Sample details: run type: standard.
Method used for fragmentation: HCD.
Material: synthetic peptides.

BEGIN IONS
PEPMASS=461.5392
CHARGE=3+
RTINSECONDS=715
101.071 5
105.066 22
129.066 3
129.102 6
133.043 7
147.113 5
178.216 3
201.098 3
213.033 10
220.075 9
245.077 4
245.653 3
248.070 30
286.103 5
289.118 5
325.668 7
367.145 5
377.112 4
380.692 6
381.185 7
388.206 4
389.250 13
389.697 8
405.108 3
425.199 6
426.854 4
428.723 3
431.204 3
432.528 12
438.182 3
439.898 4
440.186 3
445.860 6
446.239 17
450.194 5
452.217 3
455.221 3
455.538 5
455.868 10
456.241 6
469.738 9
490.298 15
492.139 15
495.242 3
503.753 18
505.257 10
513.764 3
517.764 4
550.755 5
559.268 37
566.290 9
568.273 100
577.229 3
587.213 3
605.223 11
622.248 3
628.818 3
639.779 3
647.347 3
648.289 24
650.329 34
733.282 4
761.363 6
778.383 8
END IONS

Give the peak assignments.
mz,ion
147.113,y1 +K
389.250,y4 +GGK
490.298,y5 +T
245.653,y5^2+
650.329,y6 +C[Carbamidomethyl]
325.668,y6^2+
778.383,y7 +Q
389.697,y7^2+
446.239,y8^2+ +I
503.753,y9^2+ +D
568.273,y10^2+ +E
648.289,y11^2+ +C[Carbamidomethyl]
432.528,y11^3+
248.070,b2 +SC[Carbamidomethyl]
377.112,b3 +E
492.139,b4 +D
605.223,b5 +I
733.282,b6 +Q
129.102,y1-H2O
761.363,y7-NH3
380.692,y7-H2O^2+
381.185,y7-NH3^2+
495.242,y9-NH3^2+
559.268,y10-H2O^2+
639.779,y11-NH3^2+
587.213,b5-H2O
220.075,a2
577.229,a5
455.538,prec-H2O^3+
455.868,prec-NH3^3+
245.077,int. ED
405.108,int. C[Carbamidomethyl]ED
101.071,Imm-Q
133.043,Imm-C(cam)

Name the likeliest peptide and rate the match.
SC[Carbamidomethyl]EDIQC[Carbamidomethyl]TGGKK - firm